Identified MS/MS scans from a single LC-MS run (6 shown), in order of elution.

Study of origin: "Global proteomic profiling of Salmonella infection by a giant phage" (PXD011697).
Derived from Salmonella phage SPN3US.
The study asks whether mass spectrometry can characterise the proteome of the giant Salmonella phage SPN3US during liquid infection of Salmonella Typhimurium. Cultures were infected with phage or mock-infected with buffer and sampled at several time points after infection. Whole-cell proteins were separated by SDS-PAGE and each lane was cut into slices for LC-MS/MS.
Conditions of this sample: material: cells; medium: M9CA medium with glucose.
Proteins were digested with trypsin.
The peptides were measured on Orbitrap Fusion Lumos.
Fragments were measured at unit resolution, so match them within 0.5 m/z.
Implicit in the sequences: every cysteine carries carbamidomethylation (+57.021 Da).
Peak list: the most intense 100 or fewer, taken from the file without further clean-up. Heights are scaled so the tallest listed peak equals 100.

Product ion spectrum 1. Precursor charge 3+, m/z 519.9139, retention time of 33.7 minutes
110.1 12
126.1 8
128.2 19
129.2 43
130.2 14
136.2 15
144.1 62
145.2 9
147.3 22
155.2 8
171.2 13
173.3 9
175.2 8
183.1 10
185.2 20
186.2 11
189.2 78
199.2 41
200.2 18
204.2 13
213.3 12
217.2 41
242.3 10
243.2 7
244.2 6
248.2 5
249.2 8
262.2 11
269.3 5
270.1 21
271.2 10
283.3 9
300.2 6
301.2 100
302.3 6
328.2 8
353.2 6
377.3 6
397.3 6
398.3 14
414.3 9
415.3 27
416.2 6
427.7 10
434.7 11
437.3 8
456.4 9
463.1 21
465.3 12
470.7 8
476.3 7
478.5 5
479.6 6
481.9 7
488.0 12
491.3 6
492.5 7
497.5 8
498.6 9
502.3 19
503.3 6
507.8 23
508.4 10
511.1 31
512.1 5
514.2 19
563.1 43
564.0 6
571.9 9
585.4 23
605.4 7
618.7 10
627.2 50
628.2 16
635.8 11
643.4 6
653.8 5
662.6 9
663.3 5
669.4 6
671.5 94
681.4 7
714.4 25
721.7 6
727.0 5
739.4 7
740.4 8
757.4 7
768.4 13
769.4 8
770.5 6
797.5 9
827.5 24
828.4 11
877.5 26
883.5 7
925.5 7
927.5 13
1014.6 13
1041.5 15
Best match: DTAQQHYEAVNPGK
P(correct): 99%
Source protein: Putative major capsid protein (SPN3US_0075, G5DEG8)
Order not shown by the fragments: D1-T2, A9-V10
Fragment assignments:
- y1, 147.3
- y2, 204.2
- y3, 301.2
- y4, 415.3
- y6, 585.4
- y7, 714.4
- y8, 877.5
- y9, 1014.6
- y9^2, 507.8
- y10^2, 571.9
- y11^2, 635.8
- y12^2, 671.5
- b2, 217.2
- b6, 681.4
- y1-H2O, 129.2
- y3-H2O, 283.3
- y4-H2O, 397.3
- b3-H2O, 270.1
- b6-H2O, 663.3
- a2, 189.2
- y4-NH3 or b4-H2O, 398.3
- imm. H, 110.1
- imm. Y, 136.2

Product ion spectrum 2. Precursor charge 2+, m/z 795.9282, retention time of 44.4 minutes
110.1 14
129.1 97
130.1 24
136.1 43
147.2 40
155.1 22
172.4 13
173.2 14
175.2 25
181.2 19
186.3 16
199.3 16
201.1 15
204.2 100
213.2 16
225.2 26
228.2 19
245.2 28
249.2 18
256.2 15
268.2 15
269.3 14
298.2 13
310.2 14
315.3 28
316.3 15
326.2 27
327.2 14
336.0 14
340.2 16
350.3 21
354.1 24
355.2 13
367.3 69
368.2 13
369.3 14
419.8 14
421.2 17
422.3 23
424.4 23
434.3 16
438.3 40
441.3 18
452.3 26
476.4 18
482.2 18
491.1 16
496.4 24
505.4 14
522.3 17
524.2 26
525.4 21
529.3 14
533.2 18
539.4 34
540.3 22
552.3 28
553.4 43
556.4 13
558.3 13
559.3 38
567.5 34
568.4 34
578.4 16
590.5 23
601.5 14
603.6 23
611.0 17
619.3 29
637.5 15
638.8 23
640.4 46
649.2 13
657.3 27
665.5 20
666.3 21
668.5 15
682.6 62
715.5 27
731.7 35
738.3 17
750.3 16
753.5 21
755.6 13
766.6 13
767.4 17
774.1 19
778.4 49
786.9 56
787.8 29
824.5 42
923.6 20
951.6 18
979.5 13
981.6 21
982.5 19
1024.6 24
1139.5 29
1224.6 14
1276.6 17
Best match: KVSHDTVALTTAYGK
P(correct): 99%
Source protein: Putative DNA-directed RNA polymerase beta subunit 5 (SPN3US_0241, G5DEY4)
Order not shown by the fragments: K1-V2
Fragment assignments:
- y1, 147.2
- y2, 204.2
- y3, 367.3
- y4, 438.3
- y5, 539.4
- y6, 640.4
- y7, 753.5
- y8, 824.5
- y9, 923.6
- y10, 1024.6
- y11, 1139.5
- y12, 1276.6
- y13^2, 682.6
- b2, 228.2
- b3, 315.3
- b4, 452.3
- b5, 567.5
- b6, 668.5
- b7, 767.4
- b9, 951.6
- y1-H2O, 129.1
- y3-NH3, 350.3
- y4-NH3, 421.2
- b3-NH3, 298.2
- b4-H2O, 434.3
- p-H2O^2, 786.9
- imm. H, 110.1
- imm. Y, 136.1
- y3 M+1, 368.2

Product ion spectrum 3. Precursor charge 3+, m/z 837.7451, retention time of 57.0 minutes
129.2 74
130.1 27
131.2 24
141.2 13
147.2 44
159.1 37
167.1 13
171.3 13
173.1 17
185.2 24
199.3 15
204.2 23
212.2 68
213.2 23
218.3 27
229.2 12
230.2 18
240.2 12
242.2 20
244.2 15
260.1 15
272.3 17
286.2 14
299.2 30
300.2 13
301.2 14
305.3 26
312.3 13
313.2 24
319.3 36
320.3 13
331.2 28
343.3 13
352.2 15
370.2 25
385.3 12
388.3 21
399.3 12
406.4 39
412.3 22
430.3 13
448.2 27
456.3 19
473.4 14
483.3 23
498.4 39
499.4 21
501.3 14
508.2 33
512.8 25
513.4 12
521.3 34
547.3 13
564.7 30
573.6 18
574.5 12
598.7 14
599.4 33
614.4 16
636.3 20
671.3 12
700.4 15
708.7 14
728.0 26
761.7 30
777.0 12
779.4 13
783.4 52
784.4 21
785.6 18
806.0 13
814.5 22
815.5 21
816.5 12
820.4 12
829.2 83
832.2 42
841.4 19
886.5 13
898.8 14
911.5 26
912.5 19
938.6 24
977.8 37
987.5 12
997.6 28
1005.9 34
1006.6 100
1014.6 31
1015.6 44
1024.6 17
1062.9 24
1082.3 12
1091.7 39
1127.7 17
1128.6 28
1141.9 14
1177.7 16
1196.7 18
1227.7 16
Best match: ASATGLGGTDQKIDGDLKFDDTTGK
P(correct): 99%
Order not shown by the fragments: A1-S2, G8-T9, D10-Q11, K12-D14, G15-D16
Fragment assignments:
- y1, 147.2
- y2, 204.2
- y3, 305.3
- y4, 406.4
- y5, 521.3
- y6, 636.3
- y7, 783.4
- y8, 911.5
- y9, 1024.6
- y11, 1196.7
- y14^2, 777.0
- y16^2, 898.8
- y18^2, 977.8
- y19^2, 1005.9
- y20^2, 1062.9
- y22^2, 1141.9
- y22^3, 761.7
- b2, 159.1
- b3, 230.2
- b4, 331.2
- b5, 388.3
- b6, 501.3
- b19^2, 938.6
- y1-H2O, 129.2
- b2-H2O, 141.2
- b3-H2O, 212.2
- b4-H2O, 313.2
- b5-H2O, 370.2
- b6-H2O, 483.3
- y7 M+1, 784.4
- y8 M+1, 912.5

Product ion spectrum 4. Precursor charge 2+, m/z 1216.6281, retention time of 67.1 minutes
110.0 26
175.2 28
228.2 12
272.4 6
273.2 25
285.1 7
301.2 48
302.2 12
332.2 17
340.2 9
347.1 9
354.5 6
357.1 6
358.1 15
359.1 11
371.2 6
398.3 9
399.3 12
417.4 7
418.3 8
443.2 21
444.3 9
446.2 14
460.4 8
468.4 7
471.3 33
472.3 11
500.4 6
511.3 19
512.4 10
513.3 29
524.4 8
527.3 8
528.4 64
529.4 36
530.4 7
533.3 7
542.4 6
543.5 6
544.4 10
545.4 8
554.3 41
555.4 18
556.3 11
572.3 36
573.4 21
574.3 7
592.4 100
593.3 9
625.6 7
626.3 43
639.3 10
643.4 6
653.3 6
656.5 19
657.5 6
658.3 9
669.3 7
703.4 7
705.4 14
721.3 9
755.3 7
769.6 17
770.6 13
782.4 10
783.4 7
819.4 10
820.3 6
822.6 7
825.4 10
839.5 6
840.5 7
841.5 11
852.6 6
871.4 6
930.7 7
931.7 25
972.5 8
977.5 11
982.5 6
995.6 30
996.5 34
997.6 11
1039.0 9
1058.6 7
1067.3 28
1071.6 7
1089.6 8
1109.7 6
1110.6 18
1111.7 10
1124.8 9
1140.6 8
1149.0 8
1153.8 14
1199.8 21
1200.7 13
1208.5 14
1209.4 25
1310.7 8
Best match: HYGLTPLGHFTVNPEIQPGAQR
P(correct): 99%
Order not shown by the fragments: H1-Y2, P6-L7, H9-V12, P14-E15, P18-Q21
Fragment assignments:
- y1, 175.2
- y5, 528.4
- y6, 656.5
- y7, 769.6
- y9, 995.6
- y10, 1109.7
- b2, 301.2
- b3, 358.1
- b4, 471.3
- b5, 572.3
- b7, 782.4
- b8, 839.5
- b3-H2O, 340.2
- b5-H2O, 554.3
- b8-NH3, 822.6
- a2, 273.2
- a5, 544.4
- b4 M+1, 472.3
- b5-H2O M+1, 555.4
- y6 M+1, 657.5

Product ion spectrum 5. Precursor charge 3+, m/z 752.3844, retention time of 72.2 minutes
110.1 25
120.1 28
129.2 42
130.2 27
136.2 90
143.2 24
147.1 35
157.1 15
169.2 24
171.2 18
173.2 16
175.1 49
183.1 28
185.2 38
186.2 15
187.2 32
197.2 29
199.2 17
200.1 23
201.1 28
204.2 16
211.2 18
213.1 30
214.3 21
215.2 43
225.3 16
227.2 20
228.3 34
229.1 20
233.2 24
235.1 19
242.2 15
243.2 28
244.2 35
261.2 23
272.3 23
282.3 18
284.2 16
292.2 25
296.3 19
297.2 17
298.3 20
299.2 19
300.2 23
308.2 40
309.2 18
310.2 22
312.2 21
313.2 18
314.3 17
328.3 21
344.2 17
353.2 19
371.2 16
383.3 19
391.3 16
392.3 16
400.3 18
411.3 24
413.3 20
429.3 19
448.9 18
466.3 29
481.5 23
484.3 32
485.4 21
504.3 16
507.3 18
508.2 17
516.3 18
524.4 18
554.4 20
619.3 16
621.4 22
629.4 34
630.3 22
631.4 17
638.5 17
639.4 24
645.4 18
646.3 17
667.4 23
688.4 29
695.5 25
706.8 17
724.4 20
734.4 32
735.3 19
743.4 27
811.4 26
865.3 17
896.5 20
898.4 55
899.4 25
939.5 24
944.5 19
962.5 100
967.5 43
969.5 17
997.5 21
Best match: ERTELPLGAYQVSGEYAMIK
P(correct): 99%
Order not shown by the fragments: E1-E4, P6-G8, Y10-Q11, G14-A17, M18-I19
Fragment assignments:
- y1, 147.1
- y3, 391.3
- y7, 811.4
- y8, 898.4
- y9, 997.5
- b4, 516.3
- b5, 629.4
- b8, 896.5
- b8^2, 448.9
- b9, 967.5
- b9^2, 484.3
- y1-H2O, 129.2
- imm. Y, 136.2
- y8 M+1, 899.4

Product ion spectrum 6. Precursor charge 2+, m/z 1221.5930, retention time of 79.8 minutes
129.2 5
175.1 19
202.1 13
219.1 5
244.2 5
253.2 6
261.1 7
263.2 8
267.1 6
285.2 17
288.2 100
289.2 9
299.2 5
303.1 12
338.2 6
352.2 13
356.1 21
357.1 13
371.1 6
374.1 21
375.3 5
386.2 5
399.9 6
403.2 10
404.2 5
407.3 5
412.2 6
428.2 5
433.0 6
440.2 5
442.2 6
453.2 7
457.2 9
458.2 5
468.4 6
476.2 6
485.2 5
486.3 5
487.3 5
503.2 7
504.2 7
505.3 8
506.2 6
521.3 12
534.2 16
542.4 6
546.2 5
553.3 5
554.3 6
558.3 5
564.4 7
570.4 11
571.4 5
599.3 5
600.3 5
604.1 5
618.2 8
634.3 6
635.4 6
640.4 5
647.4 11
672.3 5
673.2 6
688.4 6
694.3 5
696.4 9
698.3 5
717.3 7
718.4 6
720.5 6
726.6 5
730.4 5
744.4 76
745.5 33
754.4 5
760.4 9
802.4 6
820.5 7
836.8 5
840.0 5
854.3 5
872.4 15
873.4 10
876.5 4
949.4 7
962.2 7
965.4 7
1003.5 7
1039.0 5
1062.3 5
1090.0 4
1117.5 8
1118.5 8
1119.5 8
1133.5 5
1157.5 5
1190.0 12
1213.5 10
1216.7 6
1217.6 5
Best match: NSTAM[+15.9949]LTTFNEVNMKPIMDLR
P(correct): 99%
Order not shown by the fragments: N1-S2, T7-F9, N10-E11
Fragment assignments:
- y1, 175.1
- y2, 288.2
- y3, 403.2
- y4, 534.2
- y5, 647.4
- y6, 744.4
- y7, 872.4
- y8, 1003.5
- y9, 1117.5
- y10, 1216.7
- y12^2, 730.4
- b2, 202.1
- b3, 303.1
- b4, 374.1
- b5, 521.3
- b6, 634.3
- y3-NH3, 386.2
- b3-H2O, 285.2
- b4-H2O, 356.1
- b5-H2O, 503.2
- b7-H2O, 717.3
- b9-H2O, 965.4
- b4 M+1, 375.3
- y6 M+1, 745.5
- y7 M+1, 873.4
- y10 M+1, 1217.6